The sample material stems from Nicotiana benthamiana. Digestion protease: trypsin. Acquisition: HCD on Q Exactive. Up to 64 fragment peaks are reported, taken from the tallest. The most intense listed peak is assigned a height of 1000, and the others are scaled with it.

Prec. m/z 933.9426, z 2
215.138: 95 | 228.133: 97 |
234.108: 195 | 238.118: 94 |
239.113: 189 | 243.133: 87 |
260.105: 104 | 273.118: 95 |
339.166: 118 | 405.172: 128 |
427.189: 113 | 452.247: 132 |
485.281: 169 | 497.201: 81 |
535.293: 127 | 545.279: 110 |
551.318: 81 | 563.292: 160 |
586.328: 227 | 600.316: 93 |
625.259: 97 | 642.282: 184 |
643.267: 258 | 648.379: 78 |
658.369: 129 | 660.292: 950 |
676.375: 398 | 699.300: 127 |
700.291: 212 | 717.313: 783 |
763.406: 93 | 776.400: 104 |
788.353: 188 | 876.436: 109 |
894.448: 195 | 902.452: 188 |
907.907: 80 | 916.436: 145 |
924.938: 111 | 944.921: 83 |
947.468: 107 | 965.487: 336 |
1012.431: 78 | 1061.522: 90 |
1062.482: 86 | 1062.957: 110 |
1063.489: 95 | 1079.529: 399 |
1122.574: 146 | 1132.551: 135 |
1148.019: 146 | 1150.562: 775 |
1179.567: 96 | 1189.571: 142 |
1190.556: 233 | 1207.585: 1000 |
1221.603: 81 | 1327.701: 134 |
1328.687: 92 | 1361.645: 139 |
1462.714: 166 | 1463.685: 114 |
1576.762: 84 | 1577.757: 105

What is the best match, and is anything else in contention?
HTGPGILSMANAGPGTNGSQ
Chance of being right: 99%

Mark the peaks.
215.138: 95 unknown | 228.133: 97 unknown |
234.108: 195 y2 | 238.118: 94 unknown |
239.113: 189 b2 | 243.133: 87 unknown |
260.105: 104 unknown | 273.118: 95 y3-18 |
339.166: 118 unknown | 405.172: 128 y4 |
427.189: 113 internal PGTNG | 452.247: 132 unknown |
485.281: 169 unknown | 497.201: 81 unknown |
535.293: 127 a6 | 545.279: 110 b6-18 |
551.318: 81 unknown | 563.292: 160 b6 |
586.328: 227 unknown | 600.316: 93 unknown |
625.259: 97 unknown | 642.282: 184 y7-18 |
643.267: 258 y7-17 | 648.379: 78 a7 |
658.369: 129 b7-18 | 660.292: 950 y7 |
676.375: 398 b7 | 699.300: 127 y8-18 |
700.291: 212 y8-17 | 717.313: 783 y8 |
763.406: 93 b8 | 776.400: 104 unknown |
788.353: 188 y9 | 876.436: 109 b9-18 |
894.448: 195 b9 | 902.452: 188 unknown |
907.907: 80 unknown | 916.436: 145 unknown |
924.938: 111 precursor-18^2 | 944.921: 83 unknown |
947.468: 107 b10-18 | 965.487: 336 b10 |
1012.431: 78 unknown | 1061.522: 90 b11-18 |
1062.482: 86 unknown | 1062.957: 110 unknown |
1063.489: 95 unknown | 1079.529: 399 b11 |
1122.574: 146 a12 | 1132.551: 135 b12-18 |
1148.019: 146 unknown | 1150.562: 775 b12 |
1179.567: 96 unknown | 1189.571: 142 b13-18 |
1190.556: 233 b13-17 | 1207.585: 1000 b13 |
1221.603: 81 unknown | 1327.701: 134 unknown |
1328.687: 92 unknown | 1361.645: 139 b15 |
1462.714: 166 b16 | 1463.685: 114 unknown |
1576.762: 84 b17 | 1577.757: 105 b17 isotope

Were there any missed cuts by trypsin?
No.